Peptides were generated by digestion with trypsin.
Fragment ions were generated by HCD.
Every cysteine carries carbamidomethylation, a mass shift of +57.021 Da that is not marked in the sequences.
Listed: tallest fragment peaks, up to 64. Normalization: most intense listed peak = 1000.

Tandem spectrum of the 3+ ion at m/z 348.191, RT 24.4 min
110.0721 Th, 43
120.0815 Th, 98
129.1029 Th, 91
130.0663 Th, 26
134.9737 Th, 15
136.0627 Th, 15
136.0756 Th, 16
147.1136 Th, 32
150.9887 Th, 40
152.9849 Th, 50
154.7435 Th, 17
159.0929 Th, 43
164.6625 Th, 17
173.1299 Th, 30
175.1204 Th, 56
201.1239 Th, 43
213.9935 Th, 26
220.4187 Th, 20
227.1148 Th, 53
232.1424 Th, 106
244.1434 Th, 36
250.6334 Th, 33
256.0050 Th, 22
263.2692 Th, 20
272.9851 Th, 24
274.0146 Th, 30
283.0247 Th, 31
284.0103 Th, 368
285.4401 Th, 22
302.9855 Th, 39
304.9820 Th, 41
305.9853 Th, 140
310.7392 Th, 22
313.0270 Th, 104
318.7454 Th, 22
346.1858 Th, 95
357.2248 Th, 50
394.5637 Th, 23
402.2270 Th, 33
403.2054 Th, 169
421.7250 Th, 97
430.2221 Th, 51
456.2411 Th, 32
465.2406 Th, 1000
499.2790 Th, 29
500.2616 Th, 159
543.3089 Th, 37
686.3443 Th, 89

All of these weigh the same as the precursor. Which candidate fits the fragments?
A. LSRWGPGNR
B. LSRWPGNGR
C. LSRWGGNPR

Option B, LSRWPGNGR. A count of matched b and y ions gives 10 for A, 12 for B and 9 for C.

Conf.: 99%
Interpreted peaks: 159.09 is Imm-W; 173.13 is a2; 175.12 is y1; 201.12 is b2; 232.14 is y2; 244.14 is SR internal; 250.63 is y5^2; 346.19 is y3; 357.22 is b3; 403.21 is y4; 421.73 is y7^2; 430.22 is SRW internal; 456.24 is y8-H2O^2; 465.24 is y8^2; 500.26 is y5; 543.31 is b4; 686.34 is y6